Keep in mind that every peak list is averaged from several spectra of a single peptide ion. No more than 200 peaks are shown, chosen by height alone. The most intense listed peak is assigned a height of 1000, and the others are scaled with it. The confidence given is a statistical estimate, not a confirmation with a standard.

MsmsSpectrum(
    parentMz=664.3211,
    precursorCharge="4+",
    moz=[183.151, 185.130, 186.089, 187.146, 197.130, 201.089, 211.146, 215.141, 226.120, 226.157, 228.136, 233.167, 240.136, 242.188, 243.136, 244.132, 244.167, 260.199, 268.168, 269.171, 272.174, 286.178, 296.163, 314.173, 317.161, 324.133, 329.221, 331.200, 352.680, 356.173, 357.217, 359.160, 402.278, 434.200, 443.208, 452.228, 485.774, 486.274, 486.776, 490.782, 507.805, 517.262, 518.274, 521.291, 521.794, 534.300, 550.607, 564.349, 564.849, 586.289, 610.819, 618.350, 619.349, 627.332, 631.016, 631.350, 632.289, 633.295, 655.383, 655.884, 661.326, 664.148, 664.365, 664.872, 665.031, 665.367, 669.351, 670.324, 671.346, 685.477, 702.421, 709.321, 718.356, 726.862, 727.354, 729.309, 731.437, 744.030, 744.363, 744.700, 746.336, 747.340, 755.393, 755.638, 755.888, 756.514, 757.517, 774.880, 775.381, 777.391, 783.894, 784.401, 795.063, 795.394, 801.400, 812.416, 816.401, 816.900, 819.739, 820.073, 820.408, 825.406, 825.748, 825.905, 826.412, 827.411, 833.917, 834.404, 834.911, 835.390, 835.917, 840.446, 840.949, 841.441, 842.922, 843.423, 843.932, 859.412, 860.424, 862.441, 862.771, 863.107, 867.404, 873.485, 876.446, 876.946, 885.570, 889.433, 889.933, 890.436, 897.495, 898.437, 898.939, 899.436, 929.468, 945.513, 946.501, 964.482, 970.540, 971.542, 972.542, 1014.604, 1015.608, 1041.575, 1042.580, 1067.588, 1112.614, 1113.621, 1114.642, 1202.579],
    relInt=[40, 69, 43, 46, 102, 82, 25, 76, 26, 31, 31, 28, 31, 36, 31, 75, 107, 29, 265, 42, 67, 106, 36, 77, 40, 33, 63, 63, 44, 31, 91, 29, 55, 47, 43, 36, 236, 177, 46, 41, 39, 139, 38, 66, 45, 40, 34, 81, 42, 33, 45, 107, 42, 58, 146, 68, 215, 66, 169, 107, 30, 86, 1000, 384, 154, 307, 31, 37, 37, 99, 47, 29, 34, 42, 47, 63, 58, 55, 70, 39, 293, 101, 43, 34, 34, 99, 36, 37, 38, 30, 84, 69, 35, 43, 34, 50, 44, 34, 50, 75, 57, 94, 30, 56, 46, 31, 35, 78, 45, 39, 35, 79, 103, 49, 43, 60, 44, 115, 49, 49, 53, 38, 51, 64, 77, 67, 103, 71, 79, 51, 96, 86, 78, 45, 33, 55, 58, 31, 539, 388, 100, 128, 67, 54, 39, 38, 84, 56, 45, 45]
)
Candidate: EGHKGSMASVAFHLNTQLNN[+0.9840]GESPK (98%)
Modified residues: deamidation on N20
Chemical formula: C112H176N34O39S
Backbone bonds with an ion: 15 of 24
Protein: ADP-L-glycero-D-manno-heptose-6-epimerase (hldD, P67910)
Organism: Escherichia coli
Annotated peaks:
y7: 746.34
y6: 632.29
y5: 517.26
y8: 859.41
y2: 244.17
y7 isotope: 747.34
b16-H2O++: 825.41
b17++: 898.44
b15++: 783.89
b17-H2O++ isotope: 889.93
b17++ isotope: 898.94
b16++: 834.40
y3-NH3: 314.17
y16-H2O++: 876.45
b17-H2O++: 889.43
b15++ isotope: 784.40
y16-H2O++ isotope: 876.95
y6 isotope: 633.30
y3: 331.20
y7-NH3: 729.31
b16-H2O++ isotope: 825.91
b17-H2O++ 2nd isotope: 890.44
y8 isotope: 860.42
b14++ isotope: 727.35
b16-H2O++ 2nd isotope: 826.41
b12: 1202.58
b16++ isotope: 834.91
b17++ 2nd isotope: 899.44
b9++: 443.21
b14++: 726.86
b15-H2O++ isotope: 775.38
y5 isotope: 518.27
b15-H2O++: 774.88
b13++: 670.32
b4: 452.23
b14-NH3++: 718.36
b3: 324.13
y18++: 964.48
y2-H2O: 226.16
internal AFH: 356.17
b13-H2O++: 661.33
b7-H2O: 709.32

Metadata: Origin (species): Escherichia coli. Tandem mass spectra were obtained by HCD.